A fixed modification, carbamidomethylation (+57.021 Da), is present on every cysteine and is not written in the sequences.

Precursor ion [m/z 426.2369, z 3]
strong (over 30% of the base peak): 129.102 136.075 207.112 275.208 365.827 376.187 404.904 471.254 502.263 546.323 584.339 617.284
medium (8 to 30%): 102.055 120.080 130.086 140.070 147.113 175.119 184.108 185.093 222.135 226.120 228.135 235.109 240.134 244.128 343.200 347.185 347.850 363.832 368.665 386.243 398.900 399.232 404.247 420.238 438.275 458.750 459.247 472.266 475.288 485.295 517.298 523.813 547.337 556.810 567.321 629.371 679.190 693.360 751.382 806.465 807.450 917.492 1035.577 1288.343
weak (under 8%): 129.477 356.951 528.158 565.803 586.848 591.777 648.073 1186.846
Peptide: DKVQLM[+15.9949]AAEKK
Certainty: 99%
Formula: C54H97N15O18S
Monoisotopic mass: 1275.6857 Da
Matched intensity: 49%
Species: Homo sapiens
Precursor neutral mass: 1275.689 Da
Order taken from the database: D1-K2
Fragment matches: y1 +K 147.113; y2 +K 275.208; y3 +E 404.247; y4 +A 475.288; y5 +A 546.323; y6 +M[+15.9949] 693.360; y6(2+) 347.185; y9(2+) +VQL 517.298; b2 +DK 244.128; b3 +V 343.200; b4 +Q 471.254; b5 +L 584.339; b10(2+) 565.803; y1-18 129.102; y1-17 130.086; y3-18 386.243; y8-17 917.492; y8-18(2+) 458.750; y8-17(2+) 459.247; b2-18 226.120; b5-17 567.321; precursor-64(3+) 404.904; precursor-18(3+) 420.238; imm. E 102.055

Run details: The material is from Homo sapiens. Proteins were digested with trypsin. Fragmentation was carried out by HCD.